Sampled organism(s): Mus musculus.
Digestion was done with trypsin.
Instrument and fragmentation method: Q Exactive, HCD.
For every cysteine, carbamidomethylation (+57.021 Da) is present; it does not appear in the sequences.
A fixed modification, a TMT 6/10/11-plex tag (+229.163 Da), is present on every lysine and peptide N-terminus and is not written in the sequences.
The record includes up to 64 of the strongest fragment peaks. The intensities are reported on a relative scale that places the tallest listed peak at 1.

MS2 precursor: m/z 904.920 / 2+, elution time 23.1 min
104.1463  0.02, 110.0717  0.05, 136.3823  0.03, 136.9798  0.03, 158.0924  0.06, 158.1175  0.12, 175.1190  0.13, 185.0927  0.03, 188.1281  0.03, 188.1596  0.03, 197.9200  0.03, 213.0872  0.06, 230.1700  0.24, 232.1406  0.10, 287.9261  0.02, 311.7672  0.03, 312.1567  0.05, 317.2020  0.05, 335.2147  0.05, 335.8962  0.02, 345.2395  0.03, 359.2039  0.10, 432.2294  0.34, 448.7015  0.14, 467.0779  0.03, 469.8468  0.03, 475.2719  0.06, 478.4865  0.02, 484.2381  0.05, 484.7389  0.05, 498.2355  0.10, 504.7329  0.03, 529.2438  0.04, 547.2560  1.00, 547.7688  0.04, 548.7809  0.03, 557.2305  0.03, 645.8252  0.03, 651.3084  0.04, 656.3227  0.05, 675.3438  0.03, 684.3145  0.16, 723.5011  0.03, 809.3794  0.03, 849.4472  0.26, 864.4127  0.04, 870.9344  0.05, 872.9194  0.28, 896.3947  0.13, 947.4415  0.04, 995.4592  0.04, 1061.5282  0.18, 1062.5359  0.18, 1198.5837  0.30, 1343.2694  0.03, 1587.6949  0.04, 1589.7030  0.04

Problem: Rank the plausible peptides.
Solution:
1. SDDHPDVVYETM[+15.9949]R	99%

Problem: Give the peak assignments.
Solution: 175.1190 = y1, 317.2020 = b1, 432.2294 = b2, 547.2560 = b3, 684.3145 = b4, 896.3947 = b6, 448.7015 = b6^2+, 995.4592 = b7, 498.2355 = b7^2+, 547.7688 = b8^2+, 158.0924 = y1-17, 359.2039 = y3-64, 651.3084 = y5-64, 849.4472 = y7-64, 1061.5282 = y9-64, 1198.5837 = y10-64, 529.2438 = b3-18, 656.3227 = a4, 872.9194 = prec-64^2+, 185.0927 = PD-28 internal, 213.0872 = PD internal, 312.1567 = PDV internal, 110.0717 = imm. H, 230.1700 = whole tag, 1062.5359 = y9-64 13C

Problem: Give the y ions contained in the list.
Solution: y1.